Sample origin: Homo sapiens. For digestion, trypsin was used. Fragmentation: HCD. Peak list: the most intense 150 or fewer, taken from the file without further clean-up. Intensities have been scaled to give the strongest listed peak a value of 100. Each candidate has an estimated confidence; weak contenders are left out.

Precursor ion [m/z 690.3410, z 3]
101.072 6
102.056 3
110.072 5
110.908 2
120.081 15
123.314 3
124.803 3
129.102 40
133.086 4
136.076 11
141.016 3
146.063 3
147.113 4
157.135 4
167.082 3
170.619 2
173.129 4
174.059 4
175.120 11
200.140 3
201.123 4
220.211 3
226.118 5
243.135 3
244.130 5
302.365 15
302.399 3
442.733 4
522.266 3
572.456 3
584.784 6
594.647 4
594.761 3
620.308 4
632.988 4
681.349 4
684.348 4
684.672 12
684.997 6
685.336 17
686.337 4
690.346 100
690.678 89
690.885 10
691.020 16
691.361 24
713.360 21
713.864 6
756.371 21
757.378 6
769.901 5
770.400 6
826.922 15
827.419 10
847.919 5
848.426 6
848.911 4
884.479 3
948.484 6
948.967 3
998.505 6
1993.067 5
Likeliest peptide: (ac)-MDKNIGEQLNKAYEAFR 0.99
PTMs: acetylation on the N-terminus
Theoretical neutral mass: 2068.0048 Da
Explained intensity: 64%
Protein match: TRAF family member-associated NF-kappa-B activator (TANK, Q92844)
Location: 1-17
Protein's organism: Homo sapiens
Explained peaks: 101.072 = immonium Q, 102.056 = immonium E, 120.081 = immonium F, 136.076 = immonium Y, 146.063 = a1+, 174.059 = b1+, 175.120 = y1+, 200.140 = internal KA, 244.130 = internal DK, 442.733 = y7++, 522.266 = y4+, 684.348 = p-H2O+++, 684.672 = p-NH3+++, 685.336 = y5+, 686.337 = y5+ isotope, 690.346 = p+++, 690.678 = p+++ isotope, 713.360 = y12++, 713.864 = y12++ isotope, 756.371 = y6+, 757.378 = y6+ isotope, 769.901 = y13++, 770.400 = y13++ isotope, 826.922 = y14++, 827.419 = y14++ isotope, 948.484 = y16++, 998.505 = y8+